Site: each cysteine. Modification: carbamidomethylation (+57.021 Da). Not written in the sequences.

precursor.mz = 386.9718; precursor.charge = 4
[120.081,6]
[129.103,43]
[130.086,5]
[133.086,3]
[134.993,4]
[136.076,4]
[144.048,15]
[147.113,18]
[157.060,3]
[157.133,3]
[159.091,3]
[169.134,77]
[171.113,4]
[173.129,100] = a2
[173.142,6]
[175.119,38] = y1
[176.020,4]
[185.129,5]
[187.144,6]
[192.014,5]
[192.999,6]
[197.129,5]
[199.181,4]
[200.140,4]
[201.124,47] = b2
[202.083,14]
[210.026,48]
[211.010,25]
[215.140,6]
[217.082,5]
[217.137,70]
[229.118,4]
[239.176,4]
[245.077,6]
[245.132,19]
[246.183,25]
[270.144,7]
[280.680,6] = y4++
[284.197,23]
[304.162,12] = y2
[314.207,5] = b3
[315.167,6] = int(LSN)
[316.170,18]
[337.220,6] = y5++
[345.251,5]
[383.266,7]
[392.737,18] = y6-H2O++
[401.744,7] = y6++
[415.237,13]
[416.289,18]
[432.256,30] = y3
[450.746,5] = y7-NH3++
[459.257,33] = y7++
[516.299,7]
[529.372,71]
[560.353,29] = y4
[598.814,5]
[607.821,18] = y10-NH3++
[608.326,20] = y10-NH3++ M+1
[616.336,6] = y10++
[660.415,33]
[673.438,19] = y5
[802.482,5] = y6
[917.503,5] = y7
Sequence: SLLSNLDEIKKER [99%]
Modifications: none; Monoisotopic mass: 1543.8570 Da; Precursor mass error: +0.7 ppm; Bond coverage: 9 of 12; Neutral mass: 1543.858 Da; Residues the ladder does not order: S1-L2, S4-L6

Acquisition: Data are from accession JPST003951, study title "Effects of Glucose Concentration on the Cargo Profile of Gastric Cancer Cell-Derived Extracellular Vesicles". The sample was taken from Mus musculus. Conditions of this sample: strain: GAN-KP gastric cancer cells; material: extracellular vesicles from conditioned medium. Digestion enzyme: trypsin. Instrument = Q Exactive.